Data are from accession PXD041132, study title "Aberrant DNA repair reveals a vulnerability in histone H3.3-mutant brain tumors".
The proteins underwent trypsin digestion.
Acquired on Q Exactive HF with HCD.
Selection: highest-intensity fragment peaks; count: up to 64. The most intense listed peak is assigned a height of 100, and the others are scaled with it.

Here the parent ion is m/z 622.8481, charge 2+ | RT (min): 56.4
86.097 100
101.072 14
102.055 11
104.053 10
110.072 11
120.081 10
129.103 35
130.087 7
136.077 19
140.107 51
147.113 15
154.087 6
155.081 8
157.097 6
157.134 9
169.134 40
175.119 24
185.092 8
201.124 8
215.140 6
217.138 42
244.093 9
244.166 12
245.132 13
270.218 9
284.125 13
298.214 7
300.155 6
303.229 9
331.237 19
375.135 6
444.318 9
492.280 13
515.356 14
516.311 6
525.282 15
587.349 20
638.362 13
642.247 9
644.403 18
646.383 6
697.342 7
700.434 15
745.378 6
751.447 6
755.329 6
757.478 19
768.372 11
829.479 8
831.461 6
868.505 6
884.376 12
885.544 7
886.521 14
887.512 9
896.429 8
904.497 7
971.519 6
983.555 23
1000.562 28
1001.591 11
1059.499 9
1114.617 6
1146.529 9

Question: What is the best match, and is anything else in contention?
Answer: LMDQLEALK[Propionyl]K
Certainty: 90%

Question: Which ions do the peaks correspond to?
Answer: 86.097 (immonium L/I) | 101.072 (immonium Q) | 102.055 (immonium E) | 104.053 (immonium M) | 129.103 (y1-H2O) | 130.087 (y1-NH3) | 147.113 (y1) | 217.138 (a2) | 245.132 (b2) | 331.237 (y2) | 375.135 (int. MDQ) | 444.318 (y3) | 492.280 (y8-NH3++) | 515.356 (y4) | 644.403 (y5) | 757.478 (y6) | 868.505 (y7-NH3) | 885.544 (y7) | 983.555 (y8-NH3) | 1000.562 (y8)

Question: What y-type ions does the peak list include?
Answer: y1, y2, y3, y4, y5, y6, y7 and y8.

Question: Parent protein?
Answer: Vacuolar protein sorting-associated protein VTA1 homolog (VTA1, Q9NP79), residues 63 to 72.

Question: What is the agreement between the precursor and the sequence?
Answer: Calculated m/z 622.8496 implies an error of -2.4 ppm.